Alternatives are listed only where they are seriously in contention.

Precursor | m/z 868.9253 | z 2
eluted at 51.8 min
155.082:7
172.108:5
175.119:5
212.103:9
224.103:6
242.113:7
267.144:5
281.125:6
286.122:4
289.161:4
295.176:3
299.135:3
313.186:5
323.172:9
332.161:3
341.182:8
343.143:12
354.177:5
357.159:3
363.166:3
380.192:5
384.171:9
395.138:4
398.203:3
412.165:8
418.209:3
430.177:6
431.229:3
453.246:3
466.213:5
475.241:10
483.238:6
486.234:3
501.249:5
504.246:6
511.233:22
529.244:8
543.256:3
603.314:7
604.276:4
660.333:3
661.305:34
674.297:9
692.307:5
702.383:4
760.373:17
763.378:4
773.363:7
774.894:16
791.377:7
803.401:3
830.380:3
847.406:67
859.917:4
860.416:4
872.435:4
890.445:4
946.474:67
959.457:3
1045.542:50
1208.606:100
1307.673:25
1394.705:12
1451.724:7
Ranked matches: {"MGPGSVYVVSVGEWNR": "secure, 99%"}
Monoisotopic mass: 1735.8352 Da
Precursor error: +0.5 ppm
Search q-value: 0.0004
Order not fixed by the main ion series: G12-E13
Peaks accounted for: 1208.606 is y10; 946.474 is y8; 847.406 is y7; 1045.542 is y9; 661.305 is y5; 1307.673 is y11; 511.233 is b6-H2O; 760.373 is y6; 774.894 is y14++; 1394.705 is y12; 343.143 is b4; 475.241 is y3; 212.103 is int GPG; 674.297 is b7-H2O; 412.165 is b5-H2O; 529.244 is b6; 341.182 is int PGSV; 791.377 is b8; 773.363 is b8-H2O; 155.082 is int GP; 242.113 is int PGS; 603.314 is int PGSVYV; 1451.724 is y13; 504.246 is int PGSVY; 430.177 is b5; 224.103 is int PGS-H2O; 501.249 is a6; 692.307 is b7; 175.119 is y1; 860.416 is parent-NH3++; 763.378 is a8; 890.445 is b9; 286.122 is b3; 289.161 is y2; 859.917 is parent-H2O++; 872.435 is b9-H2O; 959.457 is b10-H2O; 830.380 is y7-NH3; 299.135 is int GPGS; 803.401 is y15++

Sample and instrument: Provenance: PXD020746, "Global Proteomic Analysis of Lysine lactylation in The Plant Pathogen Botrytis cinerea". Sample conditions: organism: Botrytis cinerea; strain: B05.10; material: mycelium; genotype: wild type; medium: YEPD; extract: anti-lactyllysine enriched tryptic peptides. Enzyme used for proteolysis: trypsin. Data were collected with HCD fragmentation on Q Exactive HF.